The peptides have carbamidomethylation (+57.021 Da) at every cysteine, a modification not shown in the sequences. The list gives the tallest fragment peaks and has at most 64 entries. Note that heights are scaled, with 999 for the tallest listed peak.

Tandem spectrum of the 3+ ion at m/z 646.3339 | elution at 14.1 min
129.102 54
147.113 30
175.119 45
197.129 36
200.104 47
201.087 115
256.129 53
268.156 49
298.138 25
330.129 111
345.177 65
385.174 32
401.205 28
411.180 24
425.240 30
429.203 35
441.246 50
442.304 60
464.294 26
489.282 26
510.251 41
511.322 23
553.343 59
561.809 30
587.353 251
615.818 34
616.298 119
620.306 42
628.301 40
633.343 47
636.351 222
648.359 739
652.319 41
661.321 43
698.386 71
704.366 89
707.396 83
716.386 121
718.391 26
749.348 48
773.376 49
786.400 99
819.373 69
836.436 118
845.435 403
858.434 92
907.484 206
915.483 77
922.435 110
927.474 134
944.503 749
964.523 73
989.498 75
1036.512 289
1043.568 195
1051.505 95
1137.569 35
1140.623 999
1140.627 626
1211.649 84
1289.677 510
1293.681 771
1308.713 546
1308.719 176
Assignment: AEEVAEPAPVVEEPASGKK, confident, 99%
Calculated monoisotopic mass: 1935.9789 Da
Precursor error: +0.5 ppm
Matched intensity: 39%
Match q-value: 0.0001
From protein: Srp40 C-terminal domain-containing protein (CHLRE_01g055400v5, A0A2K3E8B7)
Organism: Chlamydomonas reinhardtii
Neutral mass: 1935.980 Da
Order taken from the database: A1-E2, A5-E6, P14-K18
Peak annotations: y1 +K at 147.113; y6 at 587.353; y7 +E at 716.386; y8 +E at 845.435; y9 +V at 944.503; y10 +V at 1043.568; y11 +P at 1140.627; y12 +A at 1211.649; y13 +P at 1308.713; b2 +AE at 201.087; b3 +E at 330.129; b4 +V at 429.203; y1-H2O at 129.102; y7-H2O at 698.386; y9-NH3 at 927.474; y11-H2O++ at 561.809; a4 at 401.205; internal PAS at 256.129; internal AEP at 298.138; internal EPAS at 385.174; internal PVVE at 425.240; internal PASGK at 441.246

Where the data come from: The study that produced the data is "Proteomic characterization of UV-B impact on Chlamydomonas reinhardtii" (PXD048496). In terms of species, the sample is from Chlamydomonas reinhardtii. The study examines how UV-B exposure changes the proteome of the green alga Chlamydomonas reinhardtii, with attention to photoprotection and light-harvesting complex proteins. Cells were exposed to UV-B or kept under a UV-B-blocking filter, both under dim white light, for 16 h, in three biological replicates each. The sample: material: cells, membrane-enriched pellet; treatment: control (UV-B blocked); time: 16 h; medium: High Salt Medium. Protease: trypsin. Which instrument? Q Exactive HF.